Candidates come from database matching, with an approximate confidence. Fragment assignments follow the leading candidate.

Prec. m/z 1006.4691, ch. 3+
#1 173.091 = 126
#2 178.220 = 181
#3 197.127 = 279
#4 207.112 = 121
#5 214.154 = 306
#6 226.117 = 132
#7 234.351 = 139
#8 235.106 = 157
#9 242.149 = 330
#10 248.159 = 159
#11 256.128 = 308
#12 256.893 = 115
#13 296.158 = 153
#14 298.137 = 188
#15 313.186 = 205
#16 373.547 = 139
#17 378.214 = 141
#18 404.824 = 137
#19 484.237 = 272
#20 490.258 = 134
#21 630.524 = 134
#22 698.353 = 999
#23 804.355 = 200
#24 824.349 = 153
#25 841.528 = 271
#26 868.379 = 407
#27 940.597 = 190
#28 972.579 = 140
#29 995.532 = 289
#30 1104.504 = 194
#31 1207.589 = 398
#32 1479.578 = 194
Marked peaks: 248.159 y2 +TK | 490.258 y5 +NGA | 868.379 y9 | 1104.504 y11 +HV | 824.349 y16++ | 242.149 b2 +QL | 313.186 b3 +A | 296.158 b3-NH3 | 214.154 a2 | 256.128 internal PAS | 484.237 internal PASID
Peptide: QLATPASIDSIVSSNGQEDHVSM[Dioxidation]GANGATK [35%]

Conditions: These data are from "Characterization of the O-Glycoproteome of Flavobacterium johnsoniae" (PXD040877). Sample source (organism): Flavobacterium johnsoniae UW101. Recorded for this sample: strain: UW101; material: soluble fraction; extract: SDS-PAGE gel bands, trypsin digest. The digestion used trypsin. The measurements were made on Orbitrap Fusion Lumos.